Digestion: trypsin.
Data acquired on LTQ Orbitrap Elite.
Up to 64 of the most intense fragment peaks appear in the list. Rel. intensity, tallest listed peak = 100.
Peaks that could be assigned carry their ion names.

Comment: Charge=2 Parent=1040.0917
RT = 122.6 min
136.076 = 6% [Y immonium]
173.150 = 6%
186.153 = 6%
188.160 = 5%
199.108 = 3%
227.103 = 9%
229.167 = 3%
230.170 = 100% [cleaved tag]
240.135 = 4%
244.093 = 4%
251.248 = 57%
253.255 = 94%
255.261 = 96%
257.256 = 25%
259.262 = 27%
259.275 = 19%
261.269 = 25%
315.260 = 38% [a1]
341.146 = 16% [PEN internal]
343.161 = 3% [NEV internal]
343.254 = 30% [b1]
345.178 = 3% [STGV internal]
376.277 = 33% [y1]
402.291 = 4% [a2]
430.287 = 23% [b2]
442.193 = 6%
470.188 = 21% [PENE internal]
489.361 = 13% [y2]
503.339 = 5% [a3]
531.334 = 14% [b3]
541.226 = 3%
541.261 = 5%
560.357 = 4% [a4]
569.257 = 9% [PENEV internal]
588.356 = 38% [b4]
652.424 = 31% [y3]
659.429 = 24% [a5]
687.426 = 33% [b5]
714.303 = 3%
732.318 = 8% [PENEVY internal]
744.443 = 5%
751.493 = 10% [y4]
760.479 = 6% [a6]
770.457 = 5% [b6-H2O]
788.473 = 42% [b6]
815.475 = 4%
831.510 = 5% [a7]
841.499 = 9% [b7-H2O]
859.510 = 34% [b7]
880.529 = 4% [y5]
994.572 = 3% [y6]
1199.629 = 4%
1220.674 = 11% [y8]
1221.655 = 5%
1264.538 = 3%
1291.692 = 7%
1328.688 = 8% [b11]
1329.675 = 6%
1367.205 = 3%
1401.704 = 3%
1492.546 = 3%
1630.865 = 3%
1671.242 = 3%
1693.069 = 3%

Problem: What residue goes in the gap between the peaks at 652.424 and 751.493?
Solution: Gap: 99.069 | Match: valine (V) | Residue mass: 99.068

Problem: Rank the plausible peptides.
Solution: (+229.16)-ISTGVTAPENEVYIK(+229.16) (99%)